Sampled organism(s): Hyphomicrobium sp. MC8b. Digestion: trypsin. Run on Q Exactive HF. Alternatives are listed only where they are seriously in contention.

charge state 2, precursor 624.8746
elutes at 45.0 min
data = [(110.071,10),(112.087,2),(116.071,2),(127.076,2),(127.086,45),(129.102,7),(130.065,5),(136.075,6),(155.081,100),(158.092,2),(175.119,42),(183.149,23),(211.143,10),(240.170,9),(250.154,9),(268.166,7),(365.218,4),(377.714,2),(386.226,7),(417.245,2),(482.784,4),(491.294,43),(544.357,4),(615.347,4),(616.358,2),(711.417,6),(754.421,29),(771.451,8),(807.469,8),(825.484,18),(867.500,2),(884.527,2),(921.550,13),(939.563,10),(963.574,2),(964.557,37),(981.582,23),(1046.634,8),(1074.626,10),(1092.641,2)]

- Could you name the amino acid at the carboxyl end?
  It is arginine (R).

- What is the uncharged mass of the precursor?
  The neutral mass is 1247.735 Da, from (m/z − 1.00728) × 2.

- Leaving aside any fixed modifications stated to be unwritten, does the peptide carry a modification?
  None.

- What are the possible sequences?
  1) GPIPLPTRIER	very strong, 99%

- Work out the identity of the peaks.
  112.087 [immonium R-NH3], 127.086 [a2], 155.081 [b2], 158.092 [y1-NH3], 175.119 [y1], 183.149 [PI-CO internal], 211.143 [PI internal], 240.170 [a3], 250.154 [b3-H2O], 268.166 [b3], 365.218 [b4], 377.714 [y6-NH3++], 386.226 [y6++], 417.245 [y3], 482.784 [y8-NH3++], 491.294 [y8++], 616.358 [parent-NH3++], 754.421 [y6-NH3], 771.451 [y6], 867.500 [y7-NH3], 884.527 [y7], 963.574 [y8-H2O], 964.557 [y8-NH3], 981.582 [y8], 1046.634 [a10], 1074.626 [b10]

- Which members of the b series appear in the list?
  b2, b3, b4 and b10.